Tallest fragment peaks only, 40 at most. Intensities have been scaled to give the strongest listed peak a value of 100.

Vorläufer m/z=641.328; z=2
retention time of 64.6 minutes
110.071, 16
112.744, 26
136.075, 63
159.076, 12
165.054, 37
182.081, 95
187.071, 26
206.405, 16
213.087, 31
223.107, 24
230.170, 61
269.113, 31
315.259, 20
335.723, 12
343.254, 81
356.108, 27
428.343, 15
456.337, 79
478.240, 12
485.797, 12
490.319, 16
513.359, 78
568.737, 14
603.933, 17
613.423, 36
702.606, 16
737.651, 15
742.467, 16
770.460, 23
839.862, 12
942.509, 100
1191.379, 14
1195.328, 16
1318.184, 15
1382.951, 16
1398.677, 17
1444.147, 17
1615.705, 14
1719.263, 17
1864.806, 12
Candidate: [TMT6plex]-ILGQEGDASY
Confidence: high
Modified residues: a TMT 6/10/11-plex tag on the N-terminus
Chemical formula: C53[13C]4H89N12[15N]O20
Intensity explained: 59%
Bond coverage: 7 of 9
Termini: one end was not made by the enzyme
Peak identities: imm. Y (136.075), internal-AS (159.076), y_1 (182.081), internal-EG (187.071), cleaved tag (230.170), y_2 (269.113), a_1 (315.259), b_1 (343.254), a_2 (428.343), b_2 (456.337), b_3 (513.359), a_5 (742.467), b_5 (770.460), b_7 (942.509)

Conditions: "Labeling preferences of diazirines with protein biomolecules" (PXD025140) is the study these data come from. Origin (species): Homo sapiens. Experimental condition: strain: SK-N-SH; material: cells; extract: streptavidin enrichment of probe-labelled proteins, tryptic peptides; fraction: fraction 1. Proteolytic enzyme: trypsin. How were the spectra acquired? On Orbitrap Fusion, using HCD.